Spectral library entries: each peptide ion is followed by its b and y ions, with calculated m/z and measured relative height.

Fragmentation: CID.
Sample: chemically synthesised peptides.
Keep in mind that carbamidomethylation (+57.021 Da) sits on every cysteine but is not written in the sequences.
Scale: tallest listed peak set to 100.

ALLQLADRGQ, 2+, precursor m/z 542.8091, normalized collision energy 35
> 185.128=16 = b2
> 204.098=16 = y2
> 298.213=30 = b3
> 330.177=3 = y6^2
> 360.199=31 = y3
> 394.206=14 = y7^2
> 426.271=35 = b4
> 441.264=8 = b8^2
> 450.749=100 = y8^2
> 469.775=12 = b9^2
> 475.226=79 = y4
> 507.291=11 = y9^2
> 546.263=2 = y5
> 610.392=43 = b6
> 659.347=94 = y6
> 725.419=13 = b7
> 787.406=56 = y7
> 881.520=55 = b8
> 900.490=19 = y8
> 938.542=40 = b9

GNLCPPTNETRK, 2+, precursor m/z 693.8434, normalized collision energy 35
> 285.156=12 = b3
> 303.214=2 = y2
> 404.262=3 = y3
> 423.227=3 = y7^2
> 445.186=10 = b4
> 471.754=24 = y8^2
> 533.304=2 = y4
> 542.239=2 = b5
> 551.769=16 = y9^2
> 608.311=6 = y10^2
> 620.791=3 = b11^2
> 647.347=3 = y5
> 665.333=4 = y11^2
> 748.395=2 = y6
> 845.448=9 = y7
> 942.500=100 = y8
> 983.425=2 = b9
> 1084.473=1 = b10
> 1102.531=6 = y9
> 1240.574=3 = b11

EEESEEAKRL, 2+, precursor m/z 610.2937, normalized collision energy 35
> 259.092=8 = b2
> 288.203=22 = y2
> 373.214=3 = y6^2
> 388.135=4 = b3
> 416.298=44 = y3
> 466.696=2 = b8^2
> 475.167=2 = b4
> 481.251=61 = y8^2
> 487.335=42 = y4
> 544.746=100 = b9^2
> 545.772=37 = y9^2
> 616.378=31 = y5
> 733.252=3 = b6
> 745.420=21 = y6
> 804.289=5 = b7
> 832.452=48 = y7
> 932.384=2 = b8
> 961.495=24 = y8

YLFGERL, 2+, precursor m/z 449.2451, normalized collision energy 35
> 277.155=42 = b2
> 311.171=3 = y5^2
> 383.698=2 = b6^2
> 417.246=2 = y3
> 424.223=8 = b3
> 474.267=17 = y4
> 621.336=100 = y5
> 734.420=2 = y6

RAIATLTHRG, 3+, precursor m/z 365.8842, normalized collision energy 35
> 185.103=9 = y3^2
> 232.140=6 = y2
> 235.627=30 = y4^2
> 257.161=6 = b5^2
> 292.169=16 = y5^2
> 313.703=3 = b6^2
> 341.230=20 = b3
> 342.693=8 = y6^2
> 369.199=6 = y3
> 412.267=23 = b4
> 432.756=1 = b8^2
> 470.247=100 = y4
> 513.314=58 = b5
> 583.331=14 = y5
> 626.398=23 = b6
> 684.379=2 = y6
> 727.446=2 = b7

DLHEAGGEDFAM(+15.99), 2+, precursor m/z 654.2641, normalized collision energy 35
> 229.118=3 = b2
> 237.090=19 = y2
> 312.143=51 = b6^2
> 366.177=6 = b3
> 384.159=13 = y3
> 462.688=3 = b9^2
> 495.220=7 = b4
> 499.186=18 = y4
> 536.223=9 = b10^2
> 540.209=6 = y10^2
> 566.257=19 = b5
> 571.741=13 = b11^2
> 596.751=16 = y11^2
> 623.278=18 = b6
> 628.228=9 = y5
> 680.300=7 = b7
> 685.250=6 = y6
> 742.271=16 = y7
> 809.342=32 = b8
> 813.308=7 = y8
> 924.369=26 = b9
> 942.351=3 = y9
> 1071.438=54 = b10
> 1079.410=9 = y10
> 1142.475=100 = b11

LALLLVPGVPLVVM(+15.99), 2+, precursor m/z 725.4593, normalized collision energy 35
> 265.122=2 = y2
> 298.213=1 = b3
> 411.297=6 = b4
> 524.381=8 = b5
> 574.327=16 = y5
> 623.449=72 = b6
> 777.523=1 = b8
> 827.470=100 = y8
> 876.592=15 = b9
> 926.538=9 = y9
> 1185.797=4 = b12
> 1284.865=3 = b13

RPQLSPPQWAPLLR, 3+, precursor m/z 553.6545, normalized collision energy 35
> 249.674=5 = y4^2
> 254.161=1 = b2
> 285.192=2 = y5^2
> 340.198=5 = b6^2
> 378.232=8 = y6^2
> 388.724=4 = b7^2
> 401.287=2 = y3
> 452.754=39 = b8^2
> 490.787=2 = y8^2
> 495.304=3 = b4
> 498.340=54 = y4
> 539.314=30 = y9^2
> 545.793=25 = b9^2
> 569.377=24 = y5
> 581.312=100 = b10^2
> 582.336=31 = b5
> 629.838=1 = b11^2
> 679.389=1 = b6
> 686.380=1 = b12^2
> 742.922=2 = b13^2
> 755.456=33 = y6
> 883.515=3 = y7
> 904.500=10 = b8
> 980.568=2 = y8
> 1161.616=2 = b10

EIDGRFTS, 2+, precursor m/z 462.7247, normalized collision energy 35
> 207.098=26 = y2
> 243.134=21 = b2
> 341.661=62 = y6^2
> 354.166=19 = y3
> 358.161=2 = b3
> 398.203=5 = y7^2
> 410.203=31 = b7^2
> 415.182=5 = b4
> 510.267=7 = y4
> 567.289=43 = y5
> 571.283=2 = b5
> 682.315=100 = y6
> 718.352=7 = b6
> 819.400=5 = b7

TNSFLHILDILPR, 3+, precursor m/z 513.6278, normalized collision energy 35
> 216.098=11 = b2
> 272.172=7 = y2
> 303.130=2 = b3
> 363.729=1 = y6^2
> 385.256=10 = y3
> 407.216=2 = b7^2
> 420.271=2 = y7^2
> 450.198=6 = b4
> 463.758=5 = b8^2
> 488.801=7 = y8^2
> 498.340=9 = y4
> 545.343=11 = y9^2
> 577.814=3 = b10^2
> 613.367=25 = y5
> 618.877=16 = y10^2
> 634.356=1 = b11^2
> 662.393=100 = y11^2
> 682.882=2 = b12^2
> 700.341=2 = b6
> 719.414=9 = y12^2
> 726.451=8 = y6
> 813.425=1 = b7
> 839.535=2 = y7

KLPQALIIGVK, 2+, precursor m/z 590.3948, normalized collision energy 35
> 242.186=11 = b2
> 303.203=2 = y3
> 416.287=3 = y4
> 469.805=91 = y9^2
> 526.347=28 = y10^2
> 529.371=2 = y5
> 538.335=1 = b5
> 642.455=4 = y6
> 713.492=10 = y7
> 764.503=2 = b7
> 841.551=5 = y8
> 877.587=3 = b8
> 934.608=2 = b9
> 938.603=100 = y9
> 1033.677=5 = b10
> 1051.687=11 = y10

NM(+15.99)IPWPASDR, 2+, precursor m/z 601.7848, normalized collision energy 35
> 262.086=30 = b2
> 375.170=45 = b3
> 377.178=2 = y3
> 414.704=1 = y7^2
> 471.246=3 = y8^2
> 472.222=2 = b4
> 544.763=1 = y9^2
> 545.268=19 = y5
> 658.302=8 = b5
> 731.347=2 = y6
> 826.392=1 = b7
> 828.400=100 = y7
> 941.484=14 = y8

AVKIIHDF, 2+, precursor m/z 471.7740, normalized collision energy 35
> 166.086=7 = y1
> 171.113=11 = b2
> 263.192=5 = b5^2
> 281.113=22 = y2
> 299.208=4 = b3
> 322.674=1 = y5^2
> 331.721=13 = b6^2
> 386.721=99 = y6^2
> 389.235=100 = b7^2
> 412.292=22 = b4
> 418.172=33 = y3
> 436.255=10 = y7^2
> 525.376=17 = b5
> 531.256=23 = y4
> 644.340=41 = y5
> 662.435=33 = b6
> 772.435=43 = y6
> 777.462=6 = b7

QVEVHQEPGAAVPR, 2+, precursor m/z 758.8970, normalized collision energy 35
> 228.134=2 = b2
> 272.172=16 = y2
> 357.177=5 = b3
> 371.240=12 = y3
> 398.719=3 = y8^2
> 425.706=1 = b7^2
> 442.277=7 = y4
> 456.245=5 = b4
> 462.749=3 = y9^2
> 474.233=1 = b8^2
> 502.743=10 = b9^2
> 513.314=7 = y5
> 531.278=23 = y10^2
> 538.262=4 = b10^2
> 570.336=5 = y6
> 573.781=12 = b11^2
> 580.812=15 = y11^2
> 593.304=14 = b5
> 623.315=2 = b12^2
> 645.333=20 = y12^2
> 667.389=100 = y7
> 671.841=3 = b13^2
> 694.868=11 = y13^2
> 721.363=12 = b6
> 796.431=40 = y8
> 850.405=22 = b7
> 924.490=44 = y9
> 947.458=1 = b8
> 1004.480=1 = b9
> 1061.549=39 = y10
> 1075.517=3 = b10
> 1146.554=4 = b11
> 1160.617=9 = y11
> 1245.622=12 = b12
> 1289.660=6 = y12
> 1342.675=2 = b13